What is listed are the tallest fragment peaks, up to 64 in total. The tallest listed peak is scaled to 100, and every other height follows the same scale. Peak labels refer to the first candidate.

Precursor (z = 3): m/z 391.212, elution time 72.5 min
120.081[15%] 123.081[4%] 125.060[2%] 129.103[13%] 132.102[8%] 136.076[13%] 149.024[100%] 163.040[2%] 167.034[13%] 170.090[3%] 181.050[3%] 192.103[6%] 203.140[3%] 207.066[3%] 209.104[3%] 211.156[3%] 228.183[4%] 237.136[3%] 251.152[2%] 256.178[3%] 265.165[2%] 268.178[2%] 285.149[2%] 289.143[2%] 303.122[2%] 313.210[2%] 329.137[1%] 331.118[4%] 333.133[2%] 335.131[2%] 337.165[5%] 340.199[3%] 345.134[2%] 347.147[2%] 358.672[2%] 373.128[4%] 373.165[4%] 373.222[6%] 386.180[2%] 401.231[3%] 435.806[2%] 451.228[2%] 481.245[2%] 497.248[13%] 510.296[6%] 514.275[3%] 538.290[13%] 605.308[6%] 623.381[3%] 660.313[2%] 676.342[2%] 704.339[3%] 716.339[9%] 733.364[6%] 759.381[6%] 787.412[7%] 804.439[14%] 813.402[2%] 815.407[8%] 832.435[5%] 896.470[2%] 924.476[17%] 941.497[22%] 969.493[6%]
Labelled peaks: y1 (132.102), y2 (203.140), y3 (340.199), b6 (733.364), b7 (832.435), b8 (969.493), b6-17 (716.339), b6-17^2 (358.672), b7-17 (815.407), a7 (804.439), a8 (941.497), imm(Y) (136.076)
Putative peptide: NYRVEAVHAL
Assignment confidence: 99%
Elemental formula: C52H82N16O15 | Intensity explained: 23% | Order not fixed by the main ion series: N1-A6

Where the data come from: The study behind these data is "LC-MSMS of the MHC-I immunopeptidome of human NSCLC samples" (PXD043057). The sample derives from Homo sapiens. The sample: material: lung tumor tissue; clinical group: non-small cell lung carcinoma; extract: MHC class I immunoprecipitation (W6/32), eluted peptides. Enzyme field: none; sample not digested. Tandem mass spectra were obtained on orbitrap.